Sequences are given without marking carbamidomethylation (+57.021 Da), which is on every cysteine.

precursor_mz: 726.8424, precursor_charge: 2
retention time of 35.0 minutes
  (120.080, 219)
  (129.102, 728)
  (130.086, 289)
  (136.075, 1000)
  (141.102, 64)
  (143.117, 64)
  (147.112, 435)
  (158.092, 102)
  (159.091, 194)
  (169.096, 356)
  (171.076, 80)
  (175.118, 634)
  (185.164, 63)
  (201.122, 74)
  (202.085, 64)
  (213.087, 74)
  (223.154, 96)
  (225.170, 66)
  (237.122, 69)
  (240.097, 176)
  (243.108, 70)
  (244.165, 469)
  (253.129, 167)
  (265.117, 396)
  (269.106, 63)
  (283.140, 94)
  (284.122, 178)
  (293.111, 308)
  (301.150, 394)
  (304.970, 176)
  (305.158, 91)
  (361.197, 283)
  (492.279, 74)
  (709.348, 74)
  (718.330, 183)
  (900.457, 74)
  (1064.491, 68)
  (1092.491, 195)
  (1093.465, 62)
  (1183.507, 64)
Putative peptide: RLYGTNEEEWR - good
Chemical formula: C63H93N19O21 | Theoretical neutral mass: 1451.6793 Da | Matched intensity: 32% | From protein: Procathepsin L (Ctsl, P06797) | Taxon: Mus musculus | Measured neutral mass: 1451.670 Da
What each peak is: 136.075 = imm(Y) | 158.092 = y1-NH3 | 159.091 = imm(W) | 175.118 = y1 | 361.197 = y2 | 718.330 = precursor-NH3 2+ | 1092.491 = b9 | 1183.507 = y9

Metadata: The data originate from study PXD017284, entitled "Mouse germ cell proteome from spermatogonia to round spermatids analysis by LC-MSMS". The sample originates from Mus musculus. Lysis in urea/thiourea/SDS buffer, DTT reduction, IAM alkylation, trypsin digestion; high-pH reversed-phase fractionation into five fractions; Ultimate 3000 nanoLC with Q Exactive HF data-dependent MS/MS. Conditions of this sample: material: male germ cells; fraction: fraction 1. Enzyme: trypsin. Data were collected with HCD fragmentation on Q Exactive HF.